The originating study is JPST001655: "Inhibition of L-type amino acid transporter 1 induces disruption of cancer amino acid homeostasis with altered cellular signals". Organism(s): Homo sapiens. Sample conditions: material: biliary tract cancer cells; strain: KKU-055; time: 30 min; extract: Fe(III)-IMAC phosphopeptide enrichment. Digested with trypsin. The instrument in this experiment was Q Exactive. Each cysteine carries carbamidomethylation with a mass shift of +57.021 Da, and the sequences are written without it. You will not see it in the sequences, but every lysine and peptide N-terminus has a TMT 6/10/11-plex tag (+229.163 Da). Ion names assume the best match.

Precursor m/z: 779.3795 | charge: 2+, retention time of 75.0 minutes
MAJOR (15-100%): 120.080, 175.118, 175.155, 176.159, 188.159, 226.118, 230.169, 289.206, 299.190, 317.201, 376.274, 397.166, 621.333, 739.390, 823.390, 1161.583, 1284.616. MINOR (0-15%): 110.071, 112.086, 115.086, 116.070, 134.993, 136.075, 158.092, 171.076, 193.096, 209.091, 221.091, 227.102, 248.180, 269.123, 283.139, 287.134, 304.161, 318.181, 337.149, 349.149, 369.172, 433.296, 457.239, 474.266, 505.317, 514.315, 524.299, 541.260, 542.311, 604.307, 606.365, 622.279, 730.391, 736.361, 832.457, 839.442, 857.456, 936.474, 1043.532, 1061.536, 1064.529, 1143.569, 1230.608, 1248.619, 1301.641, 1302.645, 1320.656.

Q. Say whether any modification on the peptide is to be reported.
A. Yes, as follows: phosphorylation on S1.

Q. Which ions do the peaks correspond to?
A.
* 621.333 = y5
* 230.169 = tag ion
* 1161.583 = y10
* 175.118 = y1
* 397.166 = b1
* 823.390 = y7
* 120.080 = imm. F
* 936.474 = y8
* 158.092 = y1-NH3
* 369.172 = a1
* 1143.569 = y10-H2O
* 474.266 = y4
* 839.442 = b6-H3PO4
* 604.307 = y5-NH3
* 730.391 = p-H3PO4 2+
* 1043.532 = b8-H3PO4
* 304.161 = y2
* 318.181 = int(FGL)
* 1064.529 = y9
* 287.134 = y2-NH3
* 541.260 = int(PQLSD)
* 622.279 = b3
* 736.361 = y6
* 112.086 = imm. R-NH3
* 457.239 = y4-NH3
* 524.299 = b3-H3PO4

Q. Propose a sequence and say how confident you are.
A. S(ph)PQLSDFGLER
Estimated confidence: 99%